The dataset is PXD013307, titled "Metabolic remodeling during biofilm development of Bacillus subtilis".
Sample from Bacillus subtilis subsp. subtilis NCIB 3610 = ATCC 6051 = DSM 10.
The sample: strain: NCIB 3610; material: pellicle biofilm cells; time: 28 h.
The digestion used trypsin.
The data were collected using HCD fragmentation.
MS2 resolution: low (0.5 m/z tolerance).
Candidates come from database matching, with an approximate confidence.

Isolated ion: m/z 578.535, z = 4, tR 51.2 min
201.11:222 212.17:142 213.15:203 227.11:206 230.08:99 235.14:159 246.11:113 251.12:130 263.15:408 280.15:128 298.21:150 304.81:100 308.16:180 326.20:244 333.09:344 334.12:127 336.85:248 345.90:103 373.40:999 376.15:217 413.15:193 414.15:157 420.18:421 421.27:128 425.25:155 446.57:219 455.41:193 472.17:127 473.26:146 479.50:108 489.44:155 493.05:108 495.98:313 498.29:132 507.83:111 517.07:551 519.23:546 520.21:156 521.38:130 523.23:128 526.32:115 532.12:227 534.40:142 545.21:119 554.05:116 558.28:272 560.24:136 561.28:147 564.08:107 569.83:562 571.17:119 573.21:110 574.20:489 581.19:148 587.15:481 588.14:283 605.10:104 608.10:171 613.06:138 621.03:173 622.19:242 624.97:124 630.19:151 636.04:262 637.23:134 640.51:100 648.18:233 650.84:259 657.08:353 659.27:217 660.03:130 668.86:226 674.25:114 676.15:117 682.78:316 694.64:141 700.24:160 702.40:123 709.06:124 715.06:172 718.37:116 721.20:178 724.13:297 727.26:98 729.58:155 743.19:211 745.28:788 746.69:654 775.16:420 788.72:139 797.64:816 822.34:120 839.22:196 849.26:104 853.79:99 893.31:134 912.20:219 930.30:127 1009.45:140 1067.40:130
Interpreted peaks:
- y2 +WK, 333.09
- y3 +S, 420.18
- y4 +V, 519.23
- y5 +E, 648.18
- y6 +P, 745.28
- y6 2+, 373.40
- y8 +AN, 930.30
- y9 +H, 1067.40
- y9 2+, 534.40
- y11 2+ +HL, 659.27
- y13 2+ +FE, 797.64
- y14 2+ +I, 853.79
- y14 3+, 569.83
- y16 3+ +M(ox)D, 657.08
- b2 +QT, 230.08
- b5 +IM(ox)D, 605.10
- y5-H2O, 630.19
- b4-H2O, 472.17
- b5-H2O, 587.15
- b6-H2O, 700.24
- y6-H2O or b12 2+, 727.26
- p-H2O 4+, 574.20
- y3 M+1, 421.27
- y4 M+1, 520.21
Rank 1: QTIM(ox)DIFEHLHANPEVSWK
Chance of being right: 0.99
Calculated monoisotopic mass: 2310.1103 Da
Species: Bacillus subtilis
Order taken from the database: Q1-T2, M4-D5, F7-E8, H9-L10, A12-N13, W18-K19